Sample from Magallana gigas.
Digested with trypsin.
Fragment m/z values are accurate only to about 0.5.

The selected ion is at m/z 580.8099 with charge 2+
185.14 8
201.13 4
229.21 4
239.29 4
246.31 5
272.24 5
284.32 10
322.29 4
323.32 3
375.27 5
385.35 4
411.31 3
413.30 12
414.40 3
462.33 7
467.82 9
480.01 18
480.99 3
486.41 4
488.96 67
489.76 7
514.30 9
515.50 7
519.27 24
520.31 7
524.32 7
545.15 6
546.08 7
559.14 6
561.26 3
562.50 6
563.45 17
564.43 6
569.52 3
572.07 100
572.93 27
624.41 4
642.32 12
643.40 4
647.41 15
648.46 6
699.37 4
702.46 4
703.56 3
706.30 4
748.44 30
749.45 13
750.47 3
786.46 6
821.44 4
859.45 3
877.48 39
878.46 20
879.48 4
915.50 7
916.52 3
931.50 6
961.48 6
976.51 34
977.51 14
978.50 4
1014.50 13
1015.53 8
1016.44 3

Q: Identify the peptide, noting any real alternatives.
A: ALVETQGSEVK (almost certain, 99%)

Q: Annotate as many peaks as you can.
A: y2 +VK = 246.31 | y3 +E = 375.27 | y4 +S = 462.33 | y5 +G = 519.27 | y6 +Q = 647.41 | y7 +T = 748.44 | y8 +E = 877.48 | y9 +V = 976.51 | y9++ = 488.96 | b2 +AL = 185.14 | b3 +V = 284.32 | b4 +E = 413.30 | b5 +T = 514.30 | b6 +Q = 642.32 | b7 +G = 699.37 | b8 +S = 786.46 | b9 +E = 915.50 | b10 +V = 1014.50 | y2-NH3 = 229.21 | y8-H2O = 859.45 | y9-H2O++ = 480.01 | b6-H2O = 624.41 | a4 = 385.35 | precursor-H2O++ = 572.07 | b4 isotope = 414.40 | y5 isotope = 520.31 | b6 isotope = 643.40 | y6 isotope = 648.46 | y7 isotope = 749.45 | y8 isotope = 878.46 | b9 isotope = 916.52 | y9 isotope = 977.51 | b10 isotope = 1015.53

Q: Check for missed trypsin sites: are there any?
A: None were missed.